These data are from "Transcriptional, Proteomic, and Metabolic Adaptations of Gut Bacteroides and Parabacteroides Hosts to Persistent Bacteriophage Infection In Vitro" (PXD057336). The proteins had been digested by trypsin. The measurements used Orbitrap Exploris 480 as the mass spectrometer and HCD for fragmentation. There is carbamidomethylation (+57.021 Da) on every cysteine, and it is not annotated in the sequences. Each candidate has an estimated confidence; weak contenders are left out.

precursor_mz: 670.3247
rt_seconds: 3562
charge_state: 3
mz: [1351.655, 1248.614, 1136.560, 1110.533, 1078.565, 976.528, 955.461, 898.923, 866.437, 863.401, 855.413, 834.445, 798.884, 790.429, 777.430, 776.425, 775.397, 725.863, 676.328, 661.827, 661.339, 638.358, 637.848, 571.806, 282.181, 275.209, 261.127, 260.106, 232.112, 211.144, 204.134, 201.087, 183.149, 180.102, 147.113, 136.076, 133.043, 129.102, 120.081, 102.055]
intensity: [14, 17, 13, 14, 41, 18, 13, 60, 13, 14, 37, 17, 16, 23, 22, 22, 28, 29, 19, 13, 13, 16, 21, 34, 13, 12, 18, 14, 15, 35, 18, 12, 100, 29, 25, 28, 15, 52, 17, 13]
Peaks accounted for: y1-H2O+ (129.10) | y15++ (855.41) | y13++ (725.86) | y14++ (775.40) | y1+ (147.11) | y7+ (790.43) | y12++ (676.33) | y9+ (976.53) | immonium C(cam) (133.04) | y12+ (1351.66) | y10+ (1136.56) | immonium E (102.06) | y2+ (275.21)
Top candidate: ADICVVNTCSVTEVADKK
Estimated confidence: very high
Precursor error: -4.1 ppm
Explained intensity: 31%
Cleavages seen: 9 of 17
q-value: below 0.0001
Stretches of unproven order: A1-I3, N7-T8, S10-V11, T12-D16